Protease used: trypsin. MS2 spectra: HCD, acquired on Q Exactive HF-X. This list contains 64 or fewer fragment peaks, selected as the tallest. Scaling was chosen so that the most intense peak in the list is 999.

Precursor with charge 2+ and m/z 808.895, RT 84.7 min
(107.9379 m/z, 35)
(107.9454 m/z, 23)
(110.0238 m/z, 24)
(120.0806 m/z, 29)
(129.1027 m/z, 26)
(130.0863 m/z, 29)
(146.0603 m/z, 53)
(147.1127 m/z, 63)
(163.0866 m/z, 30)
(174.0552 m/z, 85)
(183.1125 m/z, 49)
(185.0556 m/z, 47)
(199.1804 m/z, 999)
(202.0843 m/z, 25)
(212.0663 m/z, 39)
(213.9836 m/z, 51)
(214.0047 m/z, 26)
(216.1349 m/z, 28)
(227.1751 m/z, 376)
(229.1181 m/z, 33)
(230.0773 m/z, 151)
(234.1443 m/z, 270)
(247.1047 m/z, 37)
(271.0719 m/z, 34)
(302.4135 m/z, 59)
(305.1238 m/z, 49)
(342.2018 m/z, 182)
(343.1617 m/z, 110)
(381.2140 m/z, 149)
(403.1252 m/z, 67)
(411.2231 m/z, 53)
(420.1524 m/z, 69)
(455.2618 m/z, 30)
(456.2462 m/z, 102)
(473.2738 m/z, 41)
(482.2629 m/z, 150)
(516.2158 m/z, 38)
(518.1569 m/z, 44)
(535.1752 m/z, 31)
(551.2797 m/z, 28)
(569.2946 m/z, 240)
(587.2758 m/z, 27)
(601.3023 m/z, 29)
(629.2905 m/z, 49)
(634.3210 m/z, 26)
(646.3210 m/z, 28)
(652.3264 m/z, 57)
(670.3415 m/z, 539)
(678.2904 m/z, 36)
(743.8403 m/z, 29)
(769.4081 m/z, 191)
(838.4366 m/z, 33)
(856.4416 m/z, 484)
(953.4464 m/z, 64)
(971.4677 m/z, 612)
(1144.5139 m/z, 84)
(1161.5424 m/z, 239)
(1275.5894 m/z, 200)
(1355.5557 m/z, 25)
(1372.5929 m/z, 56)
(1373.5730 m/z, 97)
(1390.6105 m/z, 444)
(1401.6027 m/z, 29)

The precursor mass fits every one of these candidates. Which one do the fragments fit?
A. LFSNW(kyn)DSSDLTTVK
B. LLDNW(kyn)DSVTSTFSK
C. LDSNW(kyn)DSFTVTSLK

Option: B; peptide: LLDNW(kyn)DSVTSTFSK.

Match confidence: high
Identified fragments: 147.1127: y1, 234.1443: y2, 381.2140: y3, 482.2629: y4, 569.2946: y5, 670.3415: y6, 769.4081: y7, 856.4416: y8, 971.4677: y9, 1161.5424: y10, 1275.5894: y11, 1390.6105: y12, 227.1751: b2, 342.2018: b3, 456.2462: b4, 646.3210: b5, 129.1027: y1-H2O, 130.0863: y1-NH3, 216.1349: y2-H2O, 551.2797: y5-H2O, 652.3264: y6-H2O, 838.4366: y8-H2O, 1144.5139: y10-NH3, 1372.5929: y12-H2O, 1373.5730: y12-NH3, 743.8403: y13-NH3^2, 629.2905: b5-NH3, 199.1804: a2, 202.0843: int. DN-CO, 229.1181: int. LD, 230.0773: int. DN, 305.1238: int. NW(kyn), 343.1617: int. LDN, 420.1524: int. DNW(kyn), 535.1752: int. DNW(kyn)D, 120.0806: Imm-F